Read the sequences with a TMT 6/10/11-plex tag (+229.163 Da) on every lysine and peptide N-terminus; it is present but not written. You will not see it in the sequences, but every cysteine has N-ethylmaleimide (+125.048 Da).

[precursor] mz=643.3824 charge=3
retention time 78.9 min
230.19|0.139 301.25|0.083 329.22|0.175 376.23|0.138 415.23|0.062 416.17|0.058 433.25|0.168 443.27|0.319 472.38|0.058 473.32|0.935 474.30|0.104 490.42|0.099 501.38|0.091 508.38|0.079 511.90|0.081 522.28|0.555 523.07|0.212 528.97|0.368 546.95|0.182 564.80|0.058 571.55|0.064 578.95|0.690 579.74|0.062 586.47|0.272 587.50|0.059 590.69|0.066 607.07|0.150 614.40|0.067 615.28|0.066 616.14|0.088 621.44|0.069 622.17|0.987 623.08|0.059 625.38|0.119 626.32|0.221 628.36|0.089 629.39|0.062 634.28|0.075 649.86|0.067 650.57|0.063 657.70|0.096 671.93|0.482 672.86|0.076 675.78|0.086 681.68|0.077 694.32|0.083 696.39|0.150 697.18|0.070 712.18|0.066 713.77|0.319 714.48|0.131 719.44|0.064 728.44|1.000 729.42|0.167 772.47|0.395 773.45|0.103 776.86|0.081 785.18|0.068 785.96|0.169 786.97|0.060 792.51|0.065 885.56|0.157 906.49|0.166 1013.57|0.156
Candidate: M[Oxidation]PLYGVHLWLPK (99%)
Monoisotopic mass: 1927.1159 Da
Mass error: +4.9 ppm
Bond coverage: 6 of 11
Neutral mass: 1927.125 Da
Labelled peaks: 473.32 y2, 578.95 b8(2+), 522.28 b7(2+), 772.47 y4, 443.27 y5(2+), 586.47 y3, 906.49 b6, 885.56 y5, 376.23 y1, 773.45 y4 isotope, 511.90 y6(2+), 776.86 b11(2+) or y11(2+), 587.50 y3 isotope

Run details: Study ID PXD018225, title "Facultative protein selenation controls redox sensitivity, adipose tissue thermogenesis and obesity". The sample comes from Mus musculus. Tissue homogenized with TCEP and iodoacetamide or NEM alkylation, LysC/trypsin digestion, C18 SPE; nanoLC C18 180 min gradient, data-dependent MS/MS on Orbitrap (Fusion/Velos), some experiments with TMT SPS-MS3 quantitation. The proteins had been digested by trypsin. Instrument and fragmentation method: LTQ Orbitrap Velos, CID. Fragment m/z values are accurate only to about 0.5.